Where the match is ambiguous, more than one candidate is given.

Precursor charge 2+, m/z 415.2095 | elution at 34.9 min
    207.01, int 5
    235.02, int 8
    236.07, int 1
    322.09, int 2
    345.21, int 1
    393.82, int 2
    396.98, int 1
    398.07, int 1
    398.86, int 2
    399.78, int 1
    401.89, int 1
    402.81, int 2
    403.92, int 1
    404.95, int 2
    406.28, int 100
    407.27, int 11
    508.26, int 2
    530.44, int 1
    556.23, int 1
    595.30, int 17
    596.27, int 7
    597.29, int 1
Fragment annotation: 406.28 is precursor-H2O^2, 595.30 is y_5, 235.02 is b_2, 596.27 is y_5 iso1, 207.01 is a_2, 508.26 is y_4
Top hit: AYSYAVR
Confidence: probable
Mods: none
Formula: C38H56N10O11
Theoretical neutral mass: 828.4130 Da
Precursor error: -10.3 ppm
Intensity explained: 81%
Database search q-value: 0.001
Source protein: Adenine phosphoribosyltransferase (apt, Q8E4W5)
Position in protein: 32-38
Measured neutral mass: 828.404 Da
Residues the ladder does not order: A1-Y2, Y4-R7

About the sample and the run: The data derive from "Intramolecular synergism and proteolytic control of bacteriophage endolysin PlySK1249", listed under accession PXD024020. Species in the dataset: Streptococcus agalactiae FSL S3-026 and Streptococcus dysgalactiae subsp. equisimilis SK1249. The protein sample was treated with trypsin for digestion. Expect fragment mass errors of up to 0.5 m/z.